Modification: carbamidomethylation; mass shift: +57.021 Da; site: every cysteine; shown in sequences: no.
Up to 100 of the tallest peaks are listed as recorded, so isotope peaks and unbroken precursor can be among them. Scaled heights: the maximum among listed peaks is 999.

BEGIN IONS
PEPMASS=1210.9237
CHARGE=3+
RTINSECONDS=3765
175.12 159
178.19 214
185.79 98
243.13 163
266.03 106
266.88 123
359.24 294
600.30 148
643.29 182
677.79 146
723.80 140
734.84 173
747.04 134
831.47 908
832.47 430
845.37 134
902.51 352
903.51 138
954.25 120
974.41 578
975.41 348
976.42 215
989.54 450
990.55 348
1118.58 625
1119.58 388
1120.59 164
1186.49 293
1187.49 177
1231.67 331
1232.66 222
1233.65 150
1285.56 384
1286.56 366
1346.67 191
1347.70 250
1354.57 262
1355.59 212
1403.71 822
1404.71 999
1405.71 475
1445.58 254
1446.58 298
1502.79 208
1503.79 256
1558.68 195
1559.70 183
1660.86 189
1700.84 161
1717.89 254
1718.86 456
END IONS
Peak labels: 175.12 y1; 359.24 y3; 831.47 y7; 902.51 y8; 989.54 y9; 1118.58 y10; 1231.67 y11; 1346.67 y12; 1403.71 y13; 1502.79 y14; 1660.86 y16; 1717.89 y17; 845.37 b8; 974.41 b9; 1186.49 b11; 1285.56 b12; 1445.58 b13; 1558.68 b14; 1700.84 y17-NH3; 243.13 internal IE; 832.47 y7 M+1; 903.51 y8 M+1; 990.55 y9 M+1; 1119.58 y10 M+1; 1120.59 y10 M+2; 1187.49 b11 M+1; 1232.66 y11 M+1; 1233.65 y11 M+2; 1286.56 b12 M+1; 1404.71 y13 M+1; 1405.71 y13 M+2; 1446.58 b13 M+1; 1503.79 y14 M+1
Interpretation: IPVDDTGM(ox)EPDVCIIELGGTVGDIESAPFVEALR, 0.99
Intensity explained: 76%; Backbone bonds with an ion: 18 of 33; From protein: CTP synthase 1 (URA7, P28274); Position in protein: 131-164; Species: Saccharomyces cerevisiae; Order not fixed by the main ion series: I1-M8, P10-D11, I15-L17, G19-T20, P28-E31, A32-L33

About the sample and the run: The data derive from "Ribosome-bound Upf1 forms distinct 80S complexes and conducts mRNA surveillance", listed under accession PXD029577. The sample originates from Saccharomyces cerevisiae. Experimental condition: method: Orbitrap Fusion Lumos, C-terminal FLAG tag dataset. Peptides were generated by digestion with trypsin.